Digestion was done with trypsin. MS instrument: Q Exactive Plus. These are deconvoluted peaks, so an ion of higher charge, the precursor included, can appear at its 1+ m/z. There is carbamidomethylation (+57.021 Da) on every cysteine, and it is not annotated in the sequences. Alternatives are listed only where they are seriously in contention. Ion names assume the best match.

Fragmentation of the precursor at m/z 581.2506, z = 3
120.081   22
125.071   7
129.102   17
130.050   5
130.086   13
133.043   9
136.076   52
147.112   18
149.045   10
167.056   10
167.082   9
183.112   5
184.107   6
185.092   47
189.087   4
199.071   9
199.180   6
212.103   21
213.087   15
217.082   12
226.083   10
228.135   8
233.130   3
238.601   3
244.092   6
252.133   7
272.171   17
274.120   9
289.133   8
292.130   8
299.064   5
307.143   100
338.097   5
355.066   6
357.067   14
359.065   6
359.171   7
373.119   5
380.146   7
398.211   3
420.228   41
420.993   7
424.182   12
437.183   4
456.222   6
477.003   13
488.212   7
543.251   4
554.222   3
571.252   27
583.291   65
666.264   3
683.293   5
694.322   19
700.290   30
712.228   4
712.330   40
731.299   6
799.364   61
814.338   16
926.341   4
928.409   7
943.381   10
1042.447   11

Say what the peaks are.
ion	m/z
y1 +K	147.112
y2 +C	307.143
y3 +L	420.228
y4 +Y	583.291
y5 +E	712.330
y6 +S	799.364
y7 +E	928.409
y8 +N	1042.447
b2 +DP	213.087
b4 +PN	424.182
b5 +F	571.252
b6 +E	700.290
b7 +N	814.338
b8 +E	943.381
y1-H2O	129.102
y1-NH3	130.086
y2-H2O	289.133
y5-H2O	694.322
b3-H2O	292.130
b5-NH3	554.222
b8-NH3	926.341
a2	185.092
PN-CO internal	184.107
ES-CO internal	189.087
ES-H2O internal	199.071
PN internal	212.103
ES internal	217.082
EN-H2O internal	226.083
EN internal	244.092
LC internal	274.120
PNF internal	359.171
SEY internal	380.146
YLC internal	437.183
PPNF internal	456.222
PNFE internal	488.212
PNFENE internal	731.299
immonium F	120.081
immonium C(cam)	133.043
immonium Y	136.076

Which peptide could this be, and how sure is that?
DPPNFENESEYLCK (0.99)

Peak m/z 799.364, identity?
The ion y6 gives the peak at m/z 799.364; it corresponds to the last 6 residues (SEYLCK), charge 1+.

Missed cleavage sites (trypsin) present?
It has none.

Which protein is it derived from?
T9SS type B sorting domain-containing protein (Fjoh_4934, A5FA40), residues 548 to 561.

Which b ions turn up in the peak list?
b2, b4, b5, b6, b7 and b8.